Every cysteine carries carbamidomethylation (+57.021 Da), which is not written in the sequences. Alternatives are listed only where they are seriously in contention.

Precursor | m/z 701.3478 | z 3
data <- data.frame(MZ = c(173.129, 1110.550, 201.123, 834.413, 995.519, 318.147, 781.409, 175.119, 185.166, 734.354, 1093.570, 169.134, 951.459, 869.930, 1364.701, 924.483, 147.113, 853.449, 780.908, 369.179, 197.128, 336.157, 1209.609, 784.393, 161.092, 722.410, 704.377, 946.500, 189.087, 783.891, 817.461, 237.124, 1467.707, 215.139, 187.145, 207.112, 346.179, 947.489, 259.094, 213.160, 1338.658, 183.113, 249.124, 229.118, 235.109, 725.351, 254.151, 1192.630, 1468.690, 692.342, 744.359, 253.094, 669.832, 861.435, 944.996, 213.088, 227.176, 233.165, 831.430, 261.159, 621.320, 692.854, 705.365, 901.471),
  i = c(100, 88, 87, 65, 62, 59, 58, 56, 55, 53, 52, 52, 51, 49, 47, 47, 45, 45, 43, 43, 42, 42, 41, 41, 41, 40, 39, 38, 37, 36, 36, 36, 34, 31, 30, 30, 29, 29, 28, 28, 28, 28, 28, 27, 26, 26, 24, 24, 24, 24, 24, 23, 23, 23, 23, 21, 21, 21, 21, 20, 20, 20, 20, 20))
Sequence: VTYATVEEVDAAMNARPHK (99%)
Modified residues: none | Error: -2.2 ppm | Explained intensity: 51% | Bonds covered: 13 of 18 | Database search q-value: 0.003 | Neutral mass: 2101.022 Da
Ion assignments: 147.113 [y1], 173.129 [a2], 183.113 [b2-H2O], 201.123 [b2], 207.112 [internal-YA-CO], 229.118 [internal-VE], 235.109 [internal-YA], 259.094 [internal-EE], 318.147 [internal-TYA-H2O], 336.157 [internal-TYA], 346.179 [b3-H2O], 669.832 [y12++], 722.410 [y6], 725.351 [y13-H2O++], 734.354 [y13++], 783.891 [y14++], 784.393 [y14++ M+1], 834.413 [y15++], 853.449 [y7], 869.930 [y16++], 924.483 [y8], 951.459 [y17++], 995.519 [y9], 1110.550 [y10], 1209.609 [y11], 1338.658 [y12], 1467.707 [y13]

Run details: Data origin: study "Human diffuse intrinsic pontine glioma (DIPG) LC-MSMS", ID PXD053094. Source species: Homo sapiens. Experimental condition: material: anti-Flag immunoprecipitate from whole-cell lysate; extract: Flag affinity pull-down, SDS-PAGE gel bands. The digesting enzyme was trypsin. The peptide ions were fragmented by HCD; the mass spectrometer was Q Exactive HF.